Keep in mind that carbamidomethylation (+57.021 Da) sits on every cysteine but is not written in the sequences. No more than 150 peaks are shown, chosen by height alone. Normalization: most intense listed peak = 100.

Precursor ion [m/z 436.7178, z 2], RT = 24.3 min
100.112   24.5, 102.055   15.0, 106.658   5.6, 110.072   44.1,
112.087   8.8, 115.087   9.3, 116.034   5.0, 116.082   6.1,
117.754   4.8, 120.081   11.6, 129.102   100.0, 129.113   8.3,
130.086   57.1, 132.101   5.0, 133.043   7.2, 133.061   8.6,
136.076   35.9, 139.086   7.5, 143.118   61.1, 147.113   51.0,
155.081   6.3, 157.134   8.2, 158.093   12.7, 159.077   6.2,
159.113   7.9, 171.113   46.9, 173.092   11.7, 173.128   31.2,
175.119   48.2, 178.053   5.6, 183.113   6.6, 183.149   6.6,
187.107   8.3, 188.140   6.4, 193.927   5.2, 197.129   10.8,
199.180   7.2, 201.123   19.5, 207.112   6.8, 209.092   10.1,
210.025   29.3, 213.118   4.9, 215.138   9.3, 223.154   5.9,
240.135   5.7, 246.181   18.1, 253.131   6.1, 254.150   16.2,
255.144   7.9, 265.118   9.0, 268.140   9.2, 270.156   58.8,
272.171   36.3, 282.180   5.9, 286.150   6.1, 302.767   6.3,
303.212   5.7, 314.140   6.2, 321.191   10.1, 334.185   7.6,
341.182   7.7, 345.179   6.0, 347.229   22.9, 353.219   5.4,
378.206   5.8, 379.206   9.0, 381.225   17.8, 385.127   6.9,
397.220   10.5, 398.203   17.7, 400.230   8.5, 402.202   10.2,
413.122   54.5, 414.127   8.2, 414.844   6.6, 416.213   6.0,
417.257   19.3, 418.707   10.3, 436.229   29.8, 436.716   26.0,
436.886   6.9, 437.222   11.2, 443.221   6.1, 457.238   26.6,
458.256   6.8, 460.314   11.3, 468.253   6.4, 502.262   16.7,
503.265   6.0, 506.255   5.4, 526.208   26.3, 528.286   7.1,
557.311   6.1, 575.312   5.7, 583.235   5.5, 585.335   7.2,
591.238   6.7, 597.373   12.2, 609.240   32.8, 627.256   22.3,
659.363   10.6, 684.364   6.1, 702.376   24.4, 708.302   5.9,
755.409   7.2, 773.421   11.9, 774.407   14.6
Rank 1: (fo)-SCHITVK
Estimated probability: 85%
Modifications: formylation on the N-terminus | Formula: C36H61N11O12S | Calculated monoisotopic mass: 871.4222 Da | Error: -1.3 ppm | Bond coverage: 6 of 6 | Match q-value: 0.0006 | Neutral mass: 871.421 Da
Annotated peaks:
- y1+ +K, 147.113
- y2+ +V, 246.181
- y3+ +T, 347.229
- y4+ +I, 460.314
- y5+ +H, 597.373
- y6++ +C, 379.206
- b1+ +(fo)-S, 116.034
- b3+ +CH, 413.122
- b4+ +I, 526.208
- b5+ +T, 627.256
- y1-H2O+, 129.102
- y1-NH3+, 130.086
- b5-H2O+, 609.240
- a3+, 385.127
- p++, 436.716
- immonium H, 110.072
- immonium C(cam), 133.043
- b3+ iso1, 414.127

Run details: enzyme=trypsin.